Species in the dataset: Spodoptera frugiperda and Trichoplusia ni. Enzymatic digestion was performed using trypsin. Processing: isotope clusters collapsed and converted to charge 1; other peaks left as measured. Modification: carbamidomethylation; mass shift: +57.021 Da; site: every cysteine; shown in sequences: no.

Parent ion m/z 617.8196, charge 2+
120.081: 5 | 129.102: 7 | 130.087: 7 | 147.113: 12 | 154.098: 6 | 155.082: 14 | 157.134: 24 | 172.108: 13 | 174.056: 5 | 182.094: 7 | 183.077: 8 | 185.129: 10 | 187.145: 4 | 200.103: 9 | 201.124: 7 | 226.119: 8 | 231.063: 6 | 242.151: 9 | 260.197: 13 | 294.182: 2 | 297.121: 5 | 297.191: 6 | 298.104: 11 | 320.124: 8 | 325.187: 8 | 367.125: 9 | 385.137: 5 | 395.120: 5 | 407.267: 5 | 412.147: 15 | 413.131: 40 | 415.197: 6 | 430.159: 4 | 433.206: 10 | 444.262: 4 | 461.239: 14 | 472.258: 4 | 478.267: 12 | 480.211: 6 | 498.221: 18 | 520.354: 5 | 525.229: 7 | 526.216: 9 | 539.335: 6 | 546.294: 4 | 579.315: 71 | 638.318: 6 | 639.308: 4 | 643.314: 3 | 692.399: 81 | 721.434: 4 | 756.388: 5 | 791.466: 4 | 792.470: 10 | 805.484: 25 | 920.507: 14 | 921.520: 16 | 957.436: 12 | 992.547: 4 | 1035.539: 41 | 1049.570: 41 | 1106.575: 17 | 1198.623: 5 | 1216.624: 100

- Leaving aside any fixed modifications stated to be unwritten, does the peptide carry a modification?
  Yes, modified as follows: dioxidation on W8.

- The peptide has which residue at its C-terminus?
  The residue is lysine (K).

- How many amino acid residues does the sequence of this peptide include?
  10 residues in total.

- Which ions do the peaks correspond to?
  y1-H2O 129.102 | y1-NH3 130.087 | y1 147.113 | a2 172.108 | b2-H2O 182.094 | b2-NH3 183.077 | b2 200.103 | internal-DD 231.063 | y2 260.197 | b3-H2O 297.121 | b3-NH3 298.104 | internal-TW(diox) 320.124 | b4-H2O 412.147 | b4-NH3 413.131 | internal-ITW(diox)-H2O 415.197 | b4 430.159 | internal-ITW(diox) 433.206 | y3-NH3 461.239 | y3 478.267 | b5-H2O 525.229 | b5-NH3 526.216 | internal-IITW(diox) 546.294 | y4 579.315 | b6-H2O 638.318 | y5 692.399 | y6 805.484 | y7 920.507 | b8-H2O 957.436 | y8 1035.539 | y9 1106.575

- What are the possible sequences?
  QADDIITW(diox)LK (prob. 90%)

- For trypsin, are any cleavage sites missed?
  No missed sites.

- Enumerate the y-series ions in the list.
  y1, y2, y3, y4, y5, y6, y7, y8 and y9.